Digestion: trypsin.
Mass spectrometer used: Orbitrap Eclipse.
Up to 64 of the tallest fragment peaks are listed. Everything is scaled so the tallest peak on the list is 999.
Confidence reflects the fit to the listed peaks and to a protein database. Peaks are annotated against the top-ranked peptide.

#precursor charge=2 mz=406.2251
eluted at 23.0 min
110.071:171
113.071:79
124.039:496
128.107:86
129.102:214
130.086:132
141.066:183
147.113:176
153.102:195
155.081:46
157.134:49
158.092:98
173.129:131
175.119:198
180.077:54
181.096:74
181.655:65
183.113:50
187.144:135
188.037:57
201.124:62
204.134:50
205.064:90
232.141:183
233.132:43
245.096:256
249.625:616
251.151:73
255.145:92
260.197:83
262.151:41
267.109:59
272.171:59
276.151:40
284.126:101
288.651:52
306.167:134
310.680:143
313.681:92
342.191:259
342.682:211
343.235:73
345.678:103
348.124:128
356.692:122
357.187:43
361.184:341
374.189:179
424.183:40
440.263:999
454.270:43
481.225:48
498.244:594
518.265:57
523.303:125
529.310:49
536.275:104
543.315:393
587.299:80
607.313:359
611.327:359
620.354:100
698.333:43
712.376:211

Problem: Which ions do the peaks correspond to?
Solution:
imm(H)	110.071
y1-NH3	158.092
a2	173.129
y1	175.119
b2-H2O	183.113
b2	201.124
y2	232.141
y4²⁺	249.625
y5²⁺	306.167
y6²⁺	356.692
y3	361.184
y4	498.244
y5	611.327
y6	712.376

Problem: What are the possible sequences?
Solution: VTLHEGR (0.99)

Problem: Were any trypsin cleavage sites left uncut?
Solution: No.

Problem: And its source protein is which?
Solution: Uncharacterized RNA pseudouridine synthase Rv1711 (Rv1711, P9WHQ1), residues 195 to 201.

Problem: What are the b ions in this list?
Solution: b2.